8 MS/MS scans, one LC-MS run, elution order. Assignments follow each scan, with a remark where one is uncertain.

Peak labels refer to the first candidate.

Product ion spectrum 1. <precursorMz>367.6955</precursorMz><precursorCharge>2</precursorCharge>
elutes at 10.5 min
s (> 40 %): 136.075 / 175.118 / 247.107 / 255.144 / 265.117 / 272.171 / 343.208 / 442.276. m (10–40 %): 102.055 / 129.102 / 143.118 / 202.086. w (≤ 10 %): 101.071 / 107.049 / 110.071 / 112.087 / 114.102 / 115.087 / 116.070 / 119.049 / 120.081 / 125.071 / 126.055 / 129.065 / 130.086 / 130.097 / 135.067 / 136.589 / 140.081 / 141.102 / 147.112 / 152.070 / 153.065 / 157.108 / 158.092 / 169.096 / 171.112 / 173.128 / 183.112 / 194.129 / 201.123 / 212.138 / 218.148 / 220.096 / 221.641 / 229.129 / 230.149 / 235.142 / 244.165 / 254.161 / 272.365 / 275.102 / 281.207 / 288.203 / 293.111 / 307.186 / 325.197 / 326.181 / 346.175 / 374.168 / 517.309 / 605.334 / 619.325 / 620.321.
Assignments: none
Candidate sequences: no reliable match

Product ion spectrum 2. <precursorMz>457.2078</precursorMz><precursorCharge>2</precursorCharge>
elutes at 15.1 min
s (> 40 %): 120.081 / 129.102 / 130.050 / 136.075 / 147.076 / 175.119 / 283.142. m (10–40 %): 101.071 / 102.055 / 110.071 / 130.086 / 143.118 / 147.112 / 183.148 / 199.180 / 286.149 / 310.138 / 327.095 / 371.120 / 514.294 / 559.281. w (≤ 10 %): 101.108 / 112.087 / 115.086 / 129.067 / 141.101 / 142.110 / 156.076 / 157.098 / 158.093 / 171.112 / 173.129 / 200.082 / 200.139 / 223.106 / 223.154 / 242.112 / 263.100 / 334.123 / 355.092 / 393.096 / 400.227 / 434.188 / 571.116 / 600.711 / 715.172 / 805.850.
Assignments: none
Candidate sequences: no peptide assigned

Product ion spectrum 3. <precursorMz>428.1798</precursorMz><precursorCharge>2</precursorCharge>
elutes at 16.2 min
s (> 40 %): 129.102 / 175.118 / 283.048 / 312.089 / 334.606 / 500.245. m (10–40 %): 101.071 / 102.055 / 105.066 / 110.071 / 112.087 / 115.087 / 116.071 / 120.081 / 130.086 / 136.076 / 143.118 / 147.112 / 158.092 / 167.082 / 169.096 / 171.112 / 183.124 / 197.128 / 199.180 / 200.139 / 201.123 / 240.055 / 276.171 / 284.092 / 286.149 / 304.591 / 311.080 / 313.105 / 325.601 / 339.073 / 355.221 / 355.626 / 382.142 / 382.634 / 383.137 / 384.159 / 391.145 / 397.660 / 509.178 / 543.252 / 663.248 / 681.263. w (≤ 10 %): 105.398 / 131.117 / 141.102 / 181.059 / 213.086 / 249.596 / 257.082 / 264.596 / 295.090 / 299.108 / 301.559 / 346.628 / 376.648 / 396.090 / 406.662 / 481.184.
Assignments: none
Candidate sequences: unassigned

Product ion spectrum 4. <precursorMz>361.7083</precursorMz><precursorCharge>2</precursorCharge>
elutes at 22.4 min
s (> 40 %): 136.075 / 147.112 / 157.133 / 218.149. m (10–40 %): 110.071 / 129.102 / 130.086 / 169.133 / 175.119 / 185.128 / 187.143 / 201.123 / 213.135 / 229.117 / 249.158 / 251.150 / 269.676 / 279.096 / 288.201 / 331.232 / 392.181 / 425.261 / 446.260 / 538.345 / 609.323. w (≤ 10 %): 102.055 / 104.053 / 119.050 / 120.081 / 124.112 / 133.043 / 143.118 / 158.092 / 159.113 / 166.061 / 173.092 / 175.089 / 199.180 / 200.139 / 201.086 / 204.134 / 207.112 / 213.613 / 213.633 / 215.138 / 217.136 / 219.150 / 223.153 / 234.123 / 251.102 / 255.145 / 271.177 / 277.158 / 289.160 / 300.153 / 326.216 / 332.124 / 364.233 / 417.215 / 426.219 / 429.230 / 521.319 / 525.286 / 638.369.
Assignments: none
Candidate sequences: no reliable match

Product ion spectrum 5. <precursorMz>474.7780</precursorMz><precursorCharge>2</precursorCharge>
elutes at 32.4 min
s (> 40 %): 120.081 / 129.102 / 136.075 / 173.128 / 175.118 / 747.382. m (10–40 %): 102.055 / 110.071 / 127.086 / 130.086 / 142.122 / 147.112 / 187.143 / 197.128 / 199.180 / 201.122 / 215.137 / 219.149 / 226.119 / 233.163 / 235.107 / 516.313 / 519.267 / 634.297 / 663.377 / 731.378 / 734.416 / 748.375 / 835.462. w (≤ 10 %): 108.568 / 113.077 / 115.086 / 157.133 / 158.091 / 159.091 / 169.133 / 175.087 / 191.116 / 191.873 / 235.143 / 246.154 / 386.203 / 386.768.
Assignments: [(175.118, "y1 +R"), (516.313, "y4 +IVE"), (663.377, "y5 +F"), (734.416, "y6 +A"), (835.462, "y7 +T"), (215.137, "b2 +IT"), (158.091, "y1-NH3"), (386.203, "y3-NH3"), (197.128, "b2-H2O"), (187.143, "a2"), (102.055, "imm. E"), (120.081, "imm. F")]
Candidate sequences:
  ITAFIVER (90%)

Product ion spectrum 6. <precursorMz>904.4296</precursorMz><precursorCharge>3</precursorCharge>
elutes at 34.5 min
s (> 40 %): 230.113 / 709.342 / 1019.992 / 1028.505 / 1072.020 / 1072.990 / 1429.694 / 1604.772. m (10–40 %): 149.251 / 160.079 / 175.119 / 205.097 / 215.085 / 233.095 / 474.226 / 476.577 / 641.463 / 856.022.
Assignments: none
Candidate sequences: unassigned

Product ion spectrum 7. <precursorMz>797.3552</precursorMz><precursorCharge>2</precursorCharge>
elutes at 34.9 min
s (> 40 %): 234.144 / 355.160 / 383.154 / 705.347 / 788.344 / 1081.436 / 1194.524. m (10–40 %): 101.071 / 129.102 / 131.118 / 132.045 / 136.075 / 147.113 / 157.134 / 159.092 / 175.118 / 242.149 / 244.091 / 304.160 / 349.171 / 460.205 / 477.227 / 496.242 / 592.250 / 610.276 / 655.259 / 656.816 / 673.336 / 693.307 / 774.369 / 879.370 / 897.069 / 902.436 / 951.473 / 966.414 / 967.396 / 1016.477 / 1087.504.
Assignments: none
Candidate sequences: no confident match

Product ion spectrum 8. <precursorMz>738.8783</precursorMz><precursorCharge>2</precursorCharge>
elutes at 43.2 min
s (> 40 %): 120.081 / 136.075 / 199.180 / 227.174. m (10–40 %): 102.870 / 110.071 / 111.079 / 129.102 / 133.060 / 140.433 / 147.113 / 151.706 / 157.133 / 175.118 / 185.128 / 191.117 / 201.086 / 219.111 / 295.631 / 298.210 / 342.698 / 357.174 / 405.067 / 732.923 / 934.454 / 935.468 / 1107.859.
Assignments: none
Candidate sequences: no reliable match

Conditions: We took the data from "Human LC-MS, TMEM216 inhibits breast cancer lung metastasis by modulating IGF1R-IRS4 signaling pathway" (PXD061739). Source species: Homo sapiens. Recorded for this sample: strain: 293FT; material: cells; genotype: Flag-TMEM216 expression; treatment: Flag pull-down, bait TMEM216; extract: anti-Flag affinity eluate, SDS-PAGE gel band. Proteolysis: trypsin. Recorded with HCD fragmentation (instrument: Q Exactive).